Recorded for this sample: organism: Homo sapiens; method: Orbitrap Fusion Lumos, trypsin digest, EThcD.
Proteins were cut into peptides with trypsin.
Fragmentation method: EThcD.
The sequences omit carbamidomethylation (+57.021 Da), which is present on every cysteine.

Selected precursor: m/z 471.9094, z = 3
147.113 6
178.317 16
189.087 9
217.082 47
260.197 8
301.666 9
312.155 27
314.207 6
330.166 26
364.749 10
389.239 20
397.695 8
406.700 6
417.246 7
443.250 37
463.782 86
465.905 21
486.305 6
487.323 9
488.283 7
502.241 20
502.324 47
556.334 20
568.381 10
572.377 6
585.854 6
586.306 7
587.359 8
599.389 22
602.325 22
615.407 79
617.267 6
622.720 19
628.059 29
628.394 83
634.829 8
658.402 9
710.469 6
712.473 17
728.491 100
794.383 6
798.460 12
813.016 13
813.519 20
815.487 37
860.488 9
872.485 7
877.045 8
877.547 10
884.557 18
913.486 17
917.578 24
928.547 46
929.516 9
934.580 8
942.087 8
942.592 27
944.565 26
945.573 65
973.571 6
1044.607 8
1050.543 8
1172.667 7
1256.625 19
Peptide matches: {"EAFHDLVNALER": "90%"}
Calculated monoisotopic mass: 1412.7048 Da
Intensity explained: 14%
Cleavages seen: 8 of 11
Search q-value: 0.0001
Measured neutral mass: 1412.706 Da
Annotated peaks:
ion	m/z
y5++	301.666
b7-H2O++	397.695
b7++	406.700
y3	417.246
precursor-H2O+++	465.905
y4	488.283
c4	502.241
z5	586.306
y5	602.325
c5	617.267
z11++	634.829
b7-H2O	794.383
z7	798.460
z8	913.486
z9	1050.543
c11	1256.625
Probable co-eluting peptide: DTLLLELK/2 at m/z 472.79, with y1 147.113, b2 217.082, y2 260.197, b3 330.166, y3 389.239, b4 443.250, y4 502.324, b5 556.334, y5 615.407, y6 728.491